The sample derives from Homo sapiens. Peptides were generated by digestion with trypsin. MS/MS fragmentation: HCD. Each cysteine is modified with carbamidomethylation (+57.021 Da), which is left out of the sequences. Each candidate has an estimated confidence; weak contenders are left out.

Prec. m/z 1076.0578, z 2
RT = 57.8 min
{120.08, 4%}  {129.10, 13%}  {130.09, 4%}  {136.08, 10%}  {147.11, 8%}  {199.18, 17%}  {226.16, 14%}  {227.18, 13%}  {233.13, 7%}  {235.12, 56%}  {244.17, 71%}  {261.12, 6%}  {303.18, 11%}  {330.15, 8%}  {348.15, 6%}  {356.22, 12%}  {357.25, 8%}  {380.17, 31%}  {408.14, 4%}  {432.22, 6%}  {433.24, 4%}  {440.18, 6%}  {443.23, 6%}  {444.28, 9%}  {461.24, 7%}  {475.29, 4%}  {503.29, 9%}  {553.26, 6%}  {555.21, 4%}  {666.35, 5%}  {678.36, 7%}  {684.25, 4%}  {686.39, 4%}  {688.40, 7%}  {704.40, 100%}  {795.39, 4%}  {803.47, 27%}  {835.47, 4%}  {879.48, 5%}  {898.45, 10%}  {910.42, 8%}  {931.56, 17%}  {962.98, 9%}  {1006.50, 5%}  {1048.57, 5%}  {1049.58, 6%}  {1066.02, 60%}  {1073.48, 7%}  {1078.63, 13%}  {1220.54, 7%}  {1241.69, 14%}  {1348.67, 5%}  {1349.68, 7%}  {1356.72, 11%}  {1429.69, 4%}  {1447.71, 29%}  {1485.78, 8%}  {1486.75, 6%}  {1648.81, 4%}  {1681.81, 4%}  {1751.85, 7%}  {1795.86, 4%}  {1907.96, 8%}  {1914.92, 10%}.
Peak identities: 147.11 -> y1+ +K; 244.17 -> y2+ +P; 357.25 -> y3+ +L; 444.28 -> y4+ +S; 704.40 -> y6+ +PY; 803.47 -> y7+ +V; 931.56 -> y8+ +K; 1078.63 -> y9+ +F; 1241.69 -> y10+ +Y; 1356.72 -> y11+ +D; 1485.78 -> y12+ +E; 1648.81 -> y13+ +Y; 898.45 -> y14++ +F; 962.98 -> y15++ +E; 227.18 -> b2+ +LI; 356.22 -> b3+ +E; 503.29 -> b4+ +F; 666.35 -> b5+ +Y; 795.39 -> b6+ +E; 910.42 -> b7+ +D; 1073.48 -> b8+ +Y; 1220.54 -> b9+ +F; 1447.71 -> b11+ +KV; 1907.96 -> b15+; 129.10 -> y1-H2O+; 130.09 -> y1-NH3+; 226.16 -> y2-H2O+; 686.39 -> y6-H2O+; 1429.69 -> b11-H2O+; 199.18 -> a2+; 475.29 -> a4+; 233.13 -> internal PY-CO; 261.12 -> internal PY; 330.15 -> internal PYS-H2O; 348.15 -> internal PYS; 408.14 -> internal YED; 440.18 -> internal EFY; 461.24 -> internal PYSL; 553.26 -> internal IEFY; 555.21 -> internal FYED; 120.08 -> imm(F); 136.08 -> imm(Y)
Peptide: LIEFYEDYFKVPYSLPK [very strong, 99%]
Modifications: none | Monoisotopic mass: 2150.0976 Da | Mass error: +1.6 ppm | Intensity explained: 68% | Cleavages seen: 14 of 16 | Protein's organism: Homo sapiens | Observed mass: 2150.101 Da | Residues whose order the peaks leave open: P12-Y13